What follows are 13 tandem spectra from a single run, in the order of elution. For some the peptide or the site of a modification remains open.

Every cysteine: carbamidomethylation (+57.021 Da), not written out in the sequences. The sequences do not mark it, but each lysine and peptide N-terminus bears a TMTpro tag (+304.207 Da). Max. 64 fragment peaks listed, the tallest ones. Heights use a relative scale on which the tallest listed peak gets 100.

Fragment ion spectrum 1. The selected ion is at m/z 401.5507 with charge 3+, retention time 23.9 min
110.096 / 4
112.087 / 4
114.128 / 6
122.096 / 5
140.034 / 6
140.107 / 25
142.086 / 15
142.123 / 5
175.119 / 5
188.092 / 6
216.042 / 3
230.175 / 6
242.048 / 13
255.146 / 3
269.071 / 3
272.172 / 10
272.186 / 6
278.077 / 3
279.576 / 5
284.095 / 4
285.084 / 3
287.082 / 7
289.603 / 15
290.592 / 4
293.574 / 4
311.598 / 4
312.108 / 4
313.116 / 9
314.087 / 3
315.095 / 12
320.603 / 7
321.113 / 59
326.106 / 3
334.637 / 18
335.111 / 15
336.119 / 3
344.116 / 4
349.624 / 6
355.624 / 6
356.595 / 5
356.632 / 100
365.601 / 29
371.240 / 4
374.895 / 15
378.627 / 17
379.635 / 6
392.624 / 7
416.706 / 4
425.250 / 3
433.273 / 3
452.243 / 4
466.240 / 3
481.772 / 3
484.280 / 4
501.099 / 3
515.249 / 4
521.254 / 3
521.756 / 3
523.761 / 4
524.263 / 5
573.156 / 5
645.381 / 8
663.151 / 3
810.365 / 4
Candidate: AGY[+79.9663]RVPR
Match confidence: probable
Mods: phosphorylation on Y3 | Elemental formula: C44[13C]7H85N14[15N]2O15P | Neutral mass: 1201.630 Da | Order not shown by the fragments: A1-G2, Y3-R4
Annotated peaks: 272.172 y2, 175.119 y1, 371.240 y3, 810.365 y6-NH3, 416.706 b4 2+, 112.087 immonium R-NH3, 433.273 b2, 255.146 y2-NH3, 216.042 immonium Y(ph), 466.240 b5 2+

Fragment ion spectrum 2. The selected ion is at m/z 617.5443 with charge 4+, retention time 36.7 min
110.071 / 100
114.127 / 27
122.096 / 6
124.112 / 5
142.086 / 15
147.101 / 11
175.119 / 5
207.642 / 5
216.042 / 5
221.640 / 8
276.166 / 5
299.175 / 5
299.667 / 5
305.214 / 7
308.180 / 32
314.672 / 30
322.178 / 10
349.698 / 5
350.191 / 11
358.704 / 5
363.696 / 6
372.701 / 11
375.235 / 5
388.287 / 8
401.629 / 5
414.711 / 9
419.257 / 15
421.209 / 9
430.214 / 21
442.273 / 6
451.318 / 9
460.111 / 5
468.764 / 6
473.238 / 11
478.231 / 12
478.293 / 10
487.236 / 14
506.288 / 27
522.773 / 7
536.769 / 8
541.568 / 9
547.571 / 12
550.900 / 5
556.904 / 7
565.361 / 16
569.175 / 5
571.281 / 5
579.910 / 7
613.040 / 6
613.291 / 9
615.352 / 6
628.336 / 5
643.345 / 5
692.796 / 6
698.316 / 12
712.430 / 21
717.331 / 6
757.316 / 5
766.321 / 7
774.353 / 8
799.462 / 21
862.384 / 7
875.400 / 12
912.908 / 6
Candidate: NSHTDNVSY[+79.9663]EHSFNK
Match confidence: favoured
Other contenders: NSHTDNVS[+79.9663]YEHSFNK [outside chance]
Localization is not certain.
Neutral mass: 2466.148 Da
Annotated peaks (top candidate): 110.071 immonium H, 506.288 b2, 799.462 y4, 430.214 b5 2+, 712.430 y3, 565.361 y2, 419.257 b1, 487.236 b6 2+, 478.231 b6-H2O 2+, 698.316 y8 2+, 372.701 b4 2+, 322.178 b3 2+, 478.293 a2, 451.318 y1, 421.209 b5-H2O 2+, 613.291 precursor-NH3 4+, 536.769 b7 2+, 766.321 b10 2+, 862.384 y11 2+, 305.214 tag ion, 556.904 b11 3+, 615.352 a3, 692.796 b9-H2O 2+, 468.764 y5 2+, 613.040 precursor-H2O 4+, 912.908 y12 2+, 363.696 b4-H2O 2+, 757.316 b10-H2O 2+, 571.281 b8-H2O 2+, 460.111 internal-SY[+79.9663]E, 216.042 immonium Y(ph), 643.345 b3

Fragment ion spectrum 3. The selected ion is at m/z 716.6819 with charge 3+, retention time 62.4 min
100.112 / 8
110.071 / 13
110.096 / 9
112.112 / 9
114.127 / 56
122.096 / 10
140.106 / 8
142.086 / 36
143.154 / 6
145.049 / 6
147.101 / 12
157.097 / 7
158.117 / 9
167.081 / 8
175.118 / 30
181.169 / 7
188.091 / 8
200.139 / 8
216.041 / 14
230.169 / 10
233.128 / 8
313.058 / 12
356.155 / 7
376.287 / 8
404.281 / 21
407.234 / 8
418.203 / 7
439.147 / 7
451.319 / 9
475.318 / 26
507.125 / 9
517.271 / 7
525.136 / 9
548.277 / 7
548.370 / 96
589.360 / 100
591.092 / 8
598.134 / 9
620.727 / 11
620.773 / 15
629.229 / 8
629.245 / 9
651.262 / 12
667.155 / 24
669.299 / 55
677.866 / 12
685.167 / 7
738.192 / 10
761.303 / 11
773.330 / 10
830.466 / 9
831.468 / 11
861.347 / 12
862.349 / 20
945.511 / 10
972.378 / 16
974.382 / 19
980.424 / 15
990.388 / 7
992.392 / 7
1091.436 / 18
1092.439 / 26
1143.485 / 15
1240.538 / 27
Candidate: VANPSGNLTETY[+79.9663]VQDR
Match confidence: secure
Mods: phosphorylation on Y12 | Elemental formula: C82[13C]7H144N23[15N]2O34P | Neutral mass: 2147.024 Da | Order not shown by the fragments: P4-G6, N7-L8, T11-Y12, Q14-D15
Annotated peaks: 589.360 b3, 175.118 y1, 475.318 b2, 404.281 b1, 1091.436 y8, 972.378 y7-H2O, 216.041 immonium Y(ph), 861.347 y6, 830.466 b6, 376.287 a1, 356.155 internal-NPSG, 517.271 y4, 418.203 y3, 990.388 y7

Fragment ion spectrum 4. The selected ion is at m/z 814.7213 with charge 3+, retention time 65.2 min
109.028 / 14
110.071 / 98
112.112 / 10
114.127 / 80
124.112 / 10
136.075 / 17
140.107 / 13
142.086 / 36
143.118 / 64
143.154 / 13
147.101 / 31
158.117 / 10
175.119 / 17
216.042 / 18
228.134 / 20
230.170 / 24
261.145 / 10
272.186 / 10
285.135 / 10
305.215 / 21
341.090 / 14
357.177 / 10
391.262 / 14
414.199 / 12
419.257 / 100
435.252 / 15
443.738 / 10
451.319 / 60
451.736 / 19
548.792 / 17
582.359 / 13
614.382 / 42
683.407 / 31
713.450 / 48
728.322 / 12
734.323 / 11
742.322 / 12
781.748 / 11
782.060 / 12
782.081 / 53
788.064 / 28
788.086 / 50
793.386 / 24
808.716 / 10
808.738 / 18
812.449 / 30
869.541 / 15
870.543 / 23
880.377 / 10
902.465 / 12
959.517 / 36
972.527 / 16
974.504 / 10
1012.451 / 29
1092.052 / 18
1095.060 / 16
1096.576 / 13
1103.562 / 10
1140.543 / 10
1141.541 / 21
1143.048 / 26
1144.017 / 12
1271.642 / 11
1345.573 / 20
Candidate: NPQM[+15.9949]PQY[+79.9663]SSPQPGSALSPR
Match confidence: uncertain
Neutral mass: 2441.142 Da
Annotated peaks: 419.257 b1, 1012.451 y18 2+, 793.386 precursor-CH4SO 3+, 305.215 tag ion, 228.134 y4-NH3 2+, 216.042 immonium Y(ph), 548.792 y11 2+, 136.075 immonium Y, 175.119 y1, 391.262 a1, 1096.576 y11, 782.060 precursor-H3PO4 3+, 808.716 precursor-H2O 3+

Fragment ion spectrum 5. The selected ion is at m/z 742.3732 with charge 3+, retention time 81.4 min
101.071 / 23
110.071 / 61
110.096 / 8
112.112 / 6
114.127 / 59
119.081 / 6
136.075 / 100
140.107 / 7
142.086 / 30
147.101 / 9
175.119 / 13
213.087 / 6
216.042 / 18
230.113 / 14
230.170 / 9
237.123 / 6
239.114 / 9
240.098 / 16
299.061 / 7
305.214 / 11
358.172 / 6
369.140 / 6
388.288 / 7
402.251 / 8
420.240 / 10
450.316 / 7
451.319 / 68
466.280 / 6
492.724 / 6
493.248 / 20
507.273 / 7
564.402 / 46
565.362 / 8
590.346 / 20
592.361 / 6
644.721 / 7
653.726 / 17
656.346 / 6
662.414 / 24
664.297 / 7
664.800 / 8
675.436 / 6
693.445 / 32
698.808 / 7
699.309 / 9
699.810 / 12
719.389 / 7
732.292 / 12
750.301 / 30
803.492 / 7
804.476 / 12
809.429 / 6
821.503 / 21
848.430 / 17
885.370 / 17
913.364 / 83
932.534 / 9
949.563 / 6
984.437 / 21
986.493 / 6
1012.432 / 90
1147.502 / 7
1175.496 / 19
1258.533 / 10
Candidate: DSY[+79.9663]YVYTQQELK
Match confidence: secure
Mods: phosphorylation on Y3 | Elemental formula: C86[13C]14H152N17[15N]4O33P | Neutral mass: 2224.098 Da | Order not shown by the fragments: none
Annotated peaks: 136.075 immonium Y, 1012.432 b5, 913.364 b4, 451.319 y1, 564.402 y2, 693.445 y3, 750.301 b3, 101.071 immonium Q, 984.437 a5, 821.503 y4, 1175.496 b6, 216.042 immonium Y(ph), 885.370 a4, 230.113 internal-TQ, 804.476 y4-NH3, 732.292 b3-H2O, 305.214 tag ion, 420.240 b1, 1258.533 b7-H2O, 932.534 y5-NH3, 402.251 y4-H2O 2+, 1147.502 a6, 803.492 y4-H2O, 507.273 b2, 466.280 y5-H2O 2+, 949.563 y5, 358.172 internal-TQQ, 675.436 y3-H2O

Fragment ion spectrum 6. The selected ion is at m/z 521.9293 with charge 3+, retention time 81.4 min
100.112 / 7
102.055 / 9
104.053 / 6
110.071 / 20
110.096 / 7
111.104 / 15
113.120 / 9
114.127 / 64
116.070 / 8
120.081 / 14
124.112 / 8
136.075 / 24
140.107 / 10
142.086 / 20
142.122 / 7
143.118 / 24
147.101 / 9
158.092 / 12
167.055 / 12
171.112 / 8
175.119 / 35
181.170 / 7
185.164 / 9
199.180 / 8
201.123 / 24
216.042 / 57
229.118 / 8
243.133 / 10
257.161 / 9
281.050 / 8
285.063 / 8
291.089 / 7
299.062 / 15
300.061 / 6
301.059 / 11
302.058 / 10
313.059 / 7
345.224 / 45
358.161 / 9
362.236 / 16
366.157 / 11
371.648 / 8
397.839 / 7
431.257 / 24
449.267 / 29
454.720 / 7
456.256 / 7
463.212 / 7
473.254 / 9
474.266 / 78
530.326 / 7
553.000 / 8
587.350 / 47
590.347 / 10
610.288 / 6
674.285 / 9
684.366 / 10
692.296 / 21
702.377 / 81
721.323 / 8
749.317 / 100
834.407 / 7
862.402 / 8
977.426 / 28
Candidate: GSY[+79.9663]GLDLEAVR
Match confidence: secure
Mods: phosphorylation on Y3 | Elemental formula: C59[13C]7H108N15[15N]2O24P | Neutral mass: 1562.766 Da | Order not shown by the fragments: A9-V10
Annotated peaks: 749.317 b4, 702.377 y6, 474.266 y4, 216.042 immonium Y(ph), 587.350 y5, 345.224 y3, 175.119 y1, 449.267 b2, 977.426 b6, 431.257 b2-H2O, 201.123 internal-LD-CO, 136.075 immonium Y, 143.118 internal-GL-CO, 692.296 b3, 362.236 b1, 158.092 y1-NH3, 301.059 internal-Y[+79.9663]G, 243.133 internal-LE, 684.366 y6-H2O, 102.055 immonium E, 674.285 b3-H2O, 358.161 internal-DLE, 257.161 y2-NH3, 862.402 b5, 171.112 internal-GL, 721.323 a4, 229.118 internal-LD, 834.407 a5, 456.256 y4-H2O

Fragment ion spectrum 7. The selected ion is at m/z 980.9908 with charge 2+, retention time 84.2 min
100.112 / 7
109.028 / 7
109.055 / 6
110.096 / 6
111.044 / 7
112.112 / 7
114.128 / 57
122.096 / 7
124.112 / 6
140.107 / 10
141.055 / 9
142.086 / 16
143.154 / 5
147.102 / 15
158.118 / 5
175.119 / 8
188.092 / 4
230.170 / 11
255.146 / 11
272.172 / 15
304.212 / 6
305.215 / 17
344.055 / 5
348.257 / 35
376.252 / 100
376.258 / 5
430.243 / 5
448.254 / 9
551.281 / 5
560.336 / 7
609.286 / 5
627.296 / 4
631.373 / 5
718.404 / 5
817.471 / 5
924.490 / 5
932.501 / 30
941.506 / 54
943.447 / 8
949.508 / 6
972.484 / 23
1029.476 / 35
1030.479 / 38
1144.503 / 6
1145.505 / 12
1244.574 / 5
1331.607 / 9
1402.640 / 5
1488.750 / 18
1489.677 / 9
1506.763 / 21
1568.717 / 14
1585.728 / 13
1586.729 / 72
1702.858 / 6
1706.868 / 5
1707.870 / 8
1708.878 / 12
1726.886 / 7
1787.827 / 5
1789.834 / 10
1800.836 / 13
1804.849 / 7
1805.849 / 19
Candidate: APSASVDSSLY[+79.9663]NLPR
Match confidence: secure
Mods: phosphorylation on Y11 | Elemental formula: C76[13C]7H135N20[15N]2O30P | Neutral mass: 1959.967 Da | Order not shown by the fragments: P2-S3, S8-L13
Annotated peaks: 376.252 b1, 1030.479 y8 isotope, 1029.476 y8, 348.257 a1, 932.501 b7, 972.484 precursor-NH3 2+, 305.215 tag ion, 272.172 y2, 1585.728 y14, 255.146 y2-NH3, 175.119 y1, 560.336 b3, 1144.503 y9, 631.373 b4, 718.404 b5, 817.471 b6

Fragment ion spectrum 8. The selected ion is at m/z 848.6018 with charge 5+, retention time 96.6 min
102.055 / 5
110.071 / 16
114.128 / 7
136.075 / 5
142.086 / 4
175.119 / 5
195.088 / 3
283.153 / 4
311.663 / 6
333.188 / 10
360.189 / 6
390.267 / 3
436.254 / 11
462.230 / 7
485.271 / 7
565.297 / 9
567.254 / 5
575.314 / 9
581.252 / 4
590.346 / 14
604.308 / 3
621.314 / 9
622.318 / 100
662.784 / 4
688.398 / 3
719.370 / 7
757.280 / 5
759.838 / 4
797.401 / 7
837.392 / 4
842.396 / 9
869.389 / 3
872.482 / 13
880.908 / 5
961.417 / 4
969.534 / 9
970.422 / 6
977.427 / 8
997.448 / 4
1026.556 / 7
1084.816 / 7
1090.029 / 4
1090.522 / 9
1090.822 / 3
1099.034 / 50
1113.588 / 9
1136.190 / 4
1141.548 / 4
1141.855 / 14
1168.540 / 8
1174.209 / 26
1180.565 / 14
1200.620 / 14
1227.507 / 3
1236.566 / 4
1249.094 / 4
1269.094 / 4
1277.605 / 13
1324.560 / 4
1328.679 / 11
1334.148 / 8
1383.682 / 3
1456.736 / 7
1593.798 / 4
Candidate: MEGPPPTY[+79.9663]SEVIGHYPGSSFQHQQSSGPPSLLEGTR
Match confidence: uncertain
Other contenders: MEGPPPT[+79.9663]YSEVIGHYPGSSFQHQQSSGPPSLLEGTR [outside chance]; MEGPPPTYS[+79.9663]EVIGHYPGSSFQHQQSSGPPSLLEGTR [outside chance]
Localization is not certain.
Neutral mass: 4237.973 Da
Annotated peaks (top candidate): 622.318 b3, 1099.034 y21 2+, 1174.209 y32 3+, 110.071 immonium H, 1200.620 y12, 1180.565 y22 2+, 1141.855 y31 3+, 872.482 y8, 1277.605 y24 2+, 436.254 b1, 1328.679 y13, 333.188 y3, 565.297 b2, 1113.588 y11, 575.314 y5, 1090.522 y21-NH3 2+, 969.534 y9, 1334.148 y25 2+, 719.370 b4, 485.271 y9 2+, 797.401 y15 2+, 1026.556 y10, 1456.736 y14, 462.230 y4, 102.055 immonium E, 757.280 internal-PTY[+79.9663]SEV, 136.075 immonium Y, 175.119 y1, 1593.798 y15, 1269.094 y24-NH3 2+, 1249.094 y23 2+, 1090.029 y21-H2O 2+, 604.308 b3-H2O, 1090.822 b27 3+, 1383.682 y26 2+, 688.398 y6, 195.088 internal-GH

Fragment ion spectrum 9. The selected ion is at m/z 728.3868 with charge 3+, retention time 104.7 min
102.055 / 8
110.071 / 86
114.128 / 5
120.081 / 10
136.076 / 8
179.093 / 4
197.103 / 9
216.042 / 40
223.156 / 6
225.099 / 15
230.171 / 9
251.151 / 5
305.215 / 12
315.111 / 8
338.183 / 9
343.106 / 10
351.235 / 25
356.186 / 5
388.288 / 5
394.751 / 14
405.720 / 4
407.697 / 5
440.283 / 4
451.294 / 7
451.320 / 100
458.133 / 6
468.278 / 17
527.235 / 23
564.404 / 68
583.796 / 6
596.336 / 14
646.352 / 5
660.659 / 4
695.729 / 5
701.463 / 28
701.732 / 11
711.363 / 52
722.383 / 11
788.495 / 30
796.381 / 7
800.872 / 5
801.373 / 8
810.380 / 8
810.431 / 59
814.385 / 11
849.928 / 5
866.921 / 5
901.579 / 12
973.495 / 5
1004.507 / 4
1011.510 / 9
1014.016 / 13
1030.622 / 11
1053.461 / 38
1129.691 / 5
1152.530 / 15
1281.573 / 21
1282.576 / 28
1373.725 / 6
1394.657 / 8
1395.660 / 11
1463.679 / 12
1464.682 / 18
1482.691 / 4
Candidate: YQDVY[+79.9663]VELSHIK via the M+1 peak
Match confidence: probable
Mods: phosphorylation on Y5 | Elemental formula: C85[13C]14H155N18[15N]4O30P | Neutral mass: 2182.139 Da (M+1 peak) | Order not shown by the fragments: none
Annotated peaks: 451.320 y1, 110.071 immonium H, 564.404 y2, 810.431 b4, 711.363 b3, 216.042 immonium Y(ph), 1053.461 b5, 788.495 y4, 701.463 y3, 1282.576 b7 isotope, 351.235 y3 2+, 1281.573 b7, 1464.682 b9-H2O isotope, 468.278 b1, 225.099 internal-SH, 1152.530 b6, 596.336 b2, 394.751 y4 2+, 305.215 tag ion, 901.579 y5, 1463.679 b9-H2O, 722.383 precursor-NH3 3+, 1395.660 b8 isotope, 1030.622 y6, 343.106 internal-VY[+79.9663], 197.103 internal-SH-CO, 338.183 internal-LSH, 801.373 b10-H2O 2+ isotope, 1394.657 b8, 102.055 immonium E, 136.076 immonium Y, 315.111 internal-VY[+79.9663]-CO, 451.294 y5 2+, 223.156 internal-HI-CO, 458.133 internal-DVY[+79.9663], 251.151 internal-HI, 1129.691 y7, 800.872 b10-H2O 2+, 440.283 a1

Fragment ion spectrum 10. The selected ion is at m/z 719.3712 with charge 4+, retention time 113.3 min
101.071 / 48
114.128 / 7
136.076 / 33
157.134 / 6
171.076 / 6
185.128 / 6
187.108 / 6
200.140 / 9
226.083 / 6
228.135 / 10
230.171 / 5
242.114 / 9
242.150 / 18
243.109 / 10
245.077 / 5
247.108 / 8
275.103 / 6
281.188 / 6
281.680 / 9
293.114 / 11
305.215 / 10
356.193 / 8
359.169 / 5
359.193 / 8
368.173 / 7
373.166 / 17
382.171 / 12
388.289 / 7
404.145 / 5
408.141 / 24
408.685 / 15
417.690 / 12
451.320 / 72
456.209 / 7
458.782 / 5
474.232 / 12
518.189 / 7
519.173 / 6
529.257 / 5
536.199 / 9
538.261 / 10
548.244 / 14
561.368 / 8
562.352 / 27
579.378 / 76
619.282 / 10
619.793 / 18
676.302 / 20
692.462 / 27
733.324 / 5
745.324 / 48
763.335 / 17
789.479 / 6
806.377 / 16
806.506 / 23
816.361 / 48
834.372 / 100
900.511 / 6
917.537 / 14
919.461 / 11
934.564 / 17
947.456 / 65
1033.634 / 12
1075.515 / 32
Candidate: Y[+79.9663]AGSALQYEDVSTAVQNLQK via the M+1 peak
Match confidence: probable
Mods: phosphorylation on Y1 | Elemental formula: C111[13C]14H200N27[15N]4O43P | Neutral mass: 2873.456 Da (M+1 peak) | Order not shown by the fragments: Y8-A14
Annotated peaks: 834.372 b5, 579.378 y2, 451.320 y1, 947.456 b6, 816.361 b5-H2O, 101.071 immonium Q, 745.324 b4-H2O, 136.076 immonium Y, 1075.515 b7, 692.462 y3, 562.352 y2-NH3, 408.141 internal-YED, 806.506 y4, 676.302 b3, 242.150 internal-LQ, 763.335 b4, 934.564 y5, 806.377 a5, 548.244 b1, 917.537 y5-NH3, 1033.634 y6, 919.461 a6, 293.114 internal-YE, 228.135 internal-VQ, 243.109 internal-QN, 305.215 tag ion, 619.282 b2, 281.680 y2-NH3 2+, 200.140 internal-VQ-CO, 536.199 internal-QYED, 356.193 internal-QNL, 359.193 internal-VSTA, 561.368 y2-H2O, 789.479 y4-NH3, 275.103 internal-YE-H2O, 185.128 internal-AL, 157.134 internal-AL-CO, 187.108 internal-VS, 245.077 internal-ED

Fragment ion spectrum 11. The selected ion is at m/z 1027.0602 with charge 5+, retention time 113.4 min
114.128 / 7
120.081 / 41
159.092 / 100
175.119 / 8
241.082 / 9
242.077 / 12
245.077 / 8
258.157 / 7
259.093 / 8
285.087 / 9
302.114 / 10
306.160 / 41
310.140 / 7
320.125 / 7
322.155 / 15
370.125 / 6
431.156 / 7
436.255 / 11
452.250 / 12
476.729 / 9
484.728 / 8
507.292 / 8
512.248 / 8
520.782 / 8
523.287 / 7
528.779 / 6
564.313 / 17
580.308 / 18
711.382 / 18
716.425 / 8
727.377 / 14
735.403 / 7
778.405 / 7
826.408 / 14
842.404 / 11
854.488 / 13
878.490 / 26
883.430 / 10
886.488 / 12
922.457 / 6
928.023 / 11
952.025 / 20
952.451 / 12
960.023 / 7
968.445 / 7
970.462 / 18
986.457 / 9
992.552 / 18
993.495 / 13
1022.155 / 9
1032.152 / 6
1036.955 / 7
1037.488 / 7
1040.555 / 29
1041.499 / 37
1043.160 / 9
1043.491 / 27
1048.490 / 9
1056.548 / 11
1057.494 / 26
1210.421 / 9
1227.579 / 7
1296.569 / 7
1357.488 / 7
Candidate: MAGFDGSAWDEEEEEPPDH[+15.9949]QY[+79.9663]YNDFPGKEPPLGGVVDM[+15.9949]R
Match confidence: outside chance
Other contenders: MAGFDGSAW[+15.9949]DEEEEEPPDHQY[+79.9663]YNDFPGKEPPLGGVVDM[+15.9949]R [outside chance]; M[+15.9949]AGFDGSAWDEEEEEPPDHQY[+79.9663]YNDFPGKEPPLGGVVDM[+15.9949]R [outside chance]; M[+15.9949]AGFDGSAWDEEEEEPPDHQYY[+79.9663]NDFPGKEPPLGGVVDM[+15.9949]R [outside chance]
Localization is not certain.
Neutral mass: 5130.265 Da
Annotated peaks (top candidate): 159.092 immonium W, 120.081 immonium F, 1041.499 b8, 970.462 b7, 992.552 y10-CH4SO, 711.382 b4, 564.313 b3, 322.155 y2, 826.408 b5, 854.488 y14-CH4SO 2+, 886.488 y14 2+, 952.451 b7-H2O, 436.255 b1, 1056.548 y10, 928.023 y15-CH4SO 2+, 883.430 b6, 302.114 internal-WD, 241.082 internal-EE-H2O, 259.093 internal-EE, 507.292 b2, 245.077 internal-DE, 716.425 internal-PGKE, 175.119 y1, 960.023 y15 2+, 258.157 y2-CH4SO, 431.156 internal-WDE, 1227.579 b9, 320.125 internal-GFD, 310.140 internal-PPD, 528.779 y10 2+

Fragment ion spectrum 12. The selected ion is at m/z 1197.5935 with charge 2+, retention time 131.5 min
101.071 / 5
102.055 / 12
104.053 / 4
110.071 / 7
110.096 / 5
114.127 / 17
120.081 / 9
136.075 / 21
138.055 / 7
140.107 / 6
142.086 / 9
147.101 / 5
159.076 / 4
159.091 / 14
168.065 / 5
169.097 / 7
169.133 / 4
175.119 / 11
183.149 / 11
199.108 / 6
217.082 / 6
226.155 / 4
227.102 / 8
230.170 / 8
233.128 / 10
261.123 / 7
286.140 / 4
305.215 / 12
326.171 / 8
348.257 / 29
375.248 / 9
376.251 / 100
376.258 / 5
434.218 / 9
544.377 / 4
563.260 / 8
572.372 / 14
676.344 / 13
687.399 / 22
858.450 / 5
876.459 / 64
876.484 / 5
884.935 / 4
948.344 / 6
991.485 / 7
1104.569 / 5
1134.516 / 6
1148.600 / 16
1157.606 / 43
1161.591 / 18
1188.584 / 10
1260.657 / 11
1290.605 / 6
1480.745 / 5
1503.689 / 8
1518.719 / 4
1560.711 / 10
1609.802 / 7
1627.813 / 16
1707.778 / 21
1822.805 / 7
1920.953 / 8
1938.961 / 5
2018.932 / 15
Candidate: APVDFGY[+79.9663]VGIDSILEQMR
Match confidence: secure
Mods: phosphorylation on Y7 | Elemental formula: C98[13C]7H166N23[15N]2O34PS | Neutral mass: 2393.172 Da | Order not shown by the fragments: P2-V3, S12-I13, Q16-M17
Annotated peaks: 376.251 b1, 876.459 y7, 348.257 a1, 687.399 b4, 136.075 immonium Y, 1707.778 y14, 1161.591 y10, 1148.600 precursor-H3PO4 2+, 2018.932 y17, 572.372 b3, 676.344 y5, 305.215 tag ion, 102.055 immonium E, 1260.657 y11, 175.119 y1, 1560.711 y13, 1188.584 precursor-H2O 2+, 434.218 y3, 120.081 immonium F, 1503.689 y12, 563.260 y4, 1822.805 y15, 991.485 y8, 1134.516 b7, 1290.605 b9, 1104.569 y9, 858.450 y7-H2O, 101.071 immonium Q, 544.377 a3, 286.140 internal-GID, 1518.719 b11, 104.053 immonium M

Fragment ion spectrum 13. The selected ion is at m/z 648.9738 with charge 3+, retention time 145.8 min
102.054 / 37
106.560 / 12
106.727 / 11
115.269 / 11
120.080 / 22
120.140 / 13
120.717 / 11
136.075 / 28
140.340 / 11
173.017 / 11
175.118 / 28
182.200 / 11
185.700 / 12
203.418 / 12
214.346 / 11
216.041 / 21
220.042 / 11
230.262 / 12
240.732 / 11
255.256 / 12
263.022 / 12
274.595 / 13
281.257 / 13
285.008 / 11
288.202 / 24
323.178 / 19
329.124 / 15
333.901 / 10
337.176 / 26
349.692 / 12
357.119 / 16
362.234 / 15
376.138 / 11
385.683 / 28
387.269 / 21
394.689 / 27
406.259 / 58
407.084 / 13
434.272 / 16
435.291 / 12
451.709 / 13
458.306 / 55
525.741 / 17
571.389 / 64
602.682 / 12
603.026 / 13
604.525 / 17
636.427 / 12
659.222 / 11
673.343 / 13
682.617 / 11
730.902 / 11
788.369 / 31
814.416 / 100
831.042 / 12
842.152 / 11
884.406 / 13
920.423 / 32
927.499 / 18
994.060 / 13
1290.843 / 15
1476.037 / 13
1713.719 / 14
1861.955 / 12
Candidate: TSS[+79.9663]EDNLY[+79.9663]LAVLR
Match confidence: uncertain
Other contenders: TS[+79.9663]SEDNLY[+79.9663]LAVLR [uncertain]
Localization is not certain.
Neutral mass: 1943.900 Da
Annotated peaks (top candidate): 814.416 y6, 571.389 y5, 406.259 b1, 458.306 y4, 102.054 immonium E, 920.423 b6-H3PO4, 136.075 immonium Y, 175.118 y1, 288.202 y2, 216.041 immonium Y(ph), 387.269 y3, 927.499 y7

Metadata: Sample organism: Homo sapiens. Recorded for this sample: strain: Panc 04.03; material: pancreatic cancer cells. The proteins had been digested by trypsin. Mass spectrometer Orbitrap Exploris 480, fragmentation HCD.